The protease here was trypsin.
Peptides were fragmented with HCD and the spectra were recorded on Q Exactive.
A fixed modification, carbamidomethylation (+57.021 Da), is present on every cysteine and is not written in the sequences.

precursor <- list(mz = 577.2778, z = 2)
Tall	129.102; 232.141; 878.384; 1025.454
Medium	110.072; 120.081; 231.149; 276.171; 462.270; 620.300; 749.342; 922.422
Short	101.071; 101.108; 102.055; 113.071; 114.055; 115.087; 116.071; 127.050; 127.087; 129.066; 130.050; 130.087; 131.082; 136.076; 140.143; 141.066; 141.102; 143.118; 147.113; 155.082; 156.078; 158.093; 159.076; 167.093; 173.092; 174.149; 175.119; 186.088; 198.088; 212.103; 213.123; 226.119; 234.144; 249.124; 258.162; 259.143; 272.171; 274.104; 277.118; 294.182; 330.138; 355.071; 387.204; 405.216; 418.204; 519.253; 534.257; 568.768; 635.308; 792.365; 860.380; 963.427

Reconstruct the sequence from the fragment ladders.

Precursor record: m/z 577.2778 | charge 2+ | neutral mass 1152.541 Da.

y ladder, read from the C-terminal end, beginning with water plus a proton (19.018):
y1 175.119: +156.101 = R
y2 232.141: +57.022 = G
y? 418.204: +186.063 = a mass that would fit W, or A + D, or E + G
y? 519.253: +101.049 = T
y? 620.300: +101.047 = T
y? 749.342: +129.042 = E
y? 878.384: +129.042 = E
y? 1025.454: +147.070 = F
Whole peptide (MH+) minus the last y ion: 128.09 = K

b ladder from the N-terminus, baseline proton = 1.007:
b2 276.171: +275.164 = a mass that would fit F + K
b3 405.216: +129.045 = E
b4 534.257: +129.041 = E
b5 635.308: +101.051 = T
b? 922.422: +287.114 = a mass that would fit T + W
Whole peptide (MH+, less water) minus the last b ion: 213.12 = a mass that would fit G + R, or N + V

Putting the steps together: KFEETT(186.063 Da)GR. This is not a full sequence.

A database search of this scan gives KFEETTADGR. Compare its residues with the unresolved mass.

AD accounts for the 186.063 gap (calc. 186.064).
Peptide mass: 1152.541 Da (calculated).

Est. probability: 99%
Assigned peaks: 101.108 (a1), 102.055 (immonium E), 120.081 (immonium F), 155.082 (internal TA-H2O), 158.093 (y1-NH3), 173.092 (internal TA), 175.119 (y1), 232.141 (y2), 249.124 (internal FE-CO), 258.162 (b2-H2O), 259.143 (b2-NH3), 276.171 (b2), 277.118 (internal FE), 330.138 (y3-NH3), 387.204 (b3-H2O), 405.216 (b3), 418.204 (y4), 519.253 (y5), 534.257 (b4), 568.768 (precursor-NH3 2+), 620.300 (y6), 635.308 (b5), 749.342 (y7), 860.380 (y8-H2O), 878.384 (y8), 922.422 (b8), 1025.454 (y9)